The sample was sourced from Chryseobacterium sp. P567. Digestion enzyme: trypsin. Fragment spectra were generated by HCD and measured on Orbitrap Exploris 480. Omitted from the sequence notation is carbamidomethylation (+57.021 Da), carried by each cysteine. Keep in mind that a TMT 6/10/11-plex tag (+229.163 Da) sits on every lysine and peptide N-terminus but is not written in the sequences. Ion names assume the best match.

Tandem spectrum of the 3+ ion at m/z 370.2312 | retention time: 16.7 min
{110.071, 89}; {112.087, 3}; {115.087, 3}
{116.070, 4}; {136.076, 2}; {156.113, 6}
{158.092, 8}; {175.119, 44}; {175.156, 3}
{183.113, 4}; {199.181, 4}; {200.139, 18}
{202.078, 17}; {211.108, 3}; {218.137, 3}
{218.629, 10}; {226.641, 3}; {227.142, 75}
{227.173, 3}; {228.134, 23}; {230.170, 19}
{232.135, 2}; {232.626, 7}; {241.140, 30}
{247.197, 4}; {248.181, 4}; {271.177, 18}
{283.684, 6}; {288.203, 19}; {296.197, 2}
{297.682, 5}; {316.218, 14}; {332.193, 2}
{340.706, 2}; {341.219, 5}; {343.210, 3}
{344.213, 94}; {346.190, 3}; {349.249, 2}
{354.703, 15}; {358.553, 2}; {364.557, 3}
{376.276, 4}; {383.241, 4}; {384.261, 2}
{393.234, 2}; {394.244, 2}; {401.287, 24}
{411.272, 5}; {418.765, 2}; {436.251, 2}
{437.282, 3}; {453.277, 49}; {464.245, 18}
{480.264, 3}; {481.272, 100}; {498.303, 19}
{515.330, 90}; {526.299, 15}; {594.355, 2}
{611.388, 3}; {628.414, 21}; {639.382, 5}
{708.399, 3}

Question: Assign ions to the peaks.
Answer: 175.119: y_1; 288.203: y_2; 401.287: y_3; 515.330: y_4; 628.414: y_5; 383.241: y_6++; 344.213: b_1; 481.272: b_2; 241.140: b_2++; 594.355: b_3; 297.682: b_3++; 708.399: b_4; 354.703: b_4++; 158.092: y_1-NH3; 271.177: y_2-NH3; 384.261: y_3-NH3; 498.303: y_4-NH3; 611.388: y_5-NH3; 464.245: b_2-NH3; 232.135: b_2-H2O++; 232.626: b_2-NH3++; 346.190: b_4-NH3++; 316.218: a_1; 453.277: a_2; 364.557: prec-NH3+++; 200.139: int(LN-CO); 228.134: int(LN); 341.219: int(LNI); 110.071: H immonium; 112.087: R-NH3 immonium; 230.170: whole tag

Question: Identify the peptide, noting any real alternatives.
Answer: NHLNIIR
Probability: 0.99
Alternative assignments: none

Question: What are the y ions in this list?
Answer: y1, y2, y3, y4, y5 and y6.

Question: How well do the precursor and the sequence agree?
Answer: The mass error is +0.2 ppm, as the calculated m/z is 370.2311.

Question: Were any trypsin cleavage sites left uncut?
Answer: There are none.